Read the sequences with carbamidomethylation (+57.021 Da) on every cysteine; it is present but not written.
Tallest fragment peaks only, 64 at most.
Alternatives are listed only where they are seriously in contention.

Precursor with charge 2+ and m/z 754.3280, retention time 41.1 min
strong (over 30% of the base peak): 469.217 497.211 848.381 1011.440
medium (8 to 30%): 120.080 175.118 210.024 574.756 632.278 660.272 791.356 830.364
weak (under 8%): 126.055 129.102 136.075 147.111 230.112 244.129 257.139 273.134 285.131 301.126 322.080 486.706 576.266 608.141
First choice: (pyro)-QTFHYGSQGQTDR
Confidence: 99%
Molecular formula: C64H90N20O23
Mass error: -4.9 ppm
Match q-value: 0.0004
Protein match: Sialate O-acetylesterase (Siae, P70665)
Observed mass: 1506.641 Da
Residues the ladder does not order: Q1-F3, S7-Q8, G9-D12
Explained peaks: 848.381 is y_8; 1011.440 is y_9; 469.217 is a_4; 497.211 is b_4; 175.118 is y_1; 574.756 is y_10^2+; 791.356 is y_7; 660.272 is b_5; 632.278 is a_5; 120.080 is immonium F; 830.364 is y_8-H2O; 576.266 is y_5; 301.126 is int(HY); 257.139 is int(FH-CO); 273.134 is int(HY-CO); 230.112 is int(QT); 136.075 is immonium Y; 285.131 is int(FH)

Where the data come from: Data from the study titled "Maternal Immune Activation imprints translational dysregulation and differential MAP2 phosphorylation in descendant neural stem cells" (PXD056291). The sample originates from Mus musculus. Conditions of this sample: material: neural stem cell line from fetal forebrain. Peptides were produced with trypsin as the protease. The measurements were made on Q Exactive.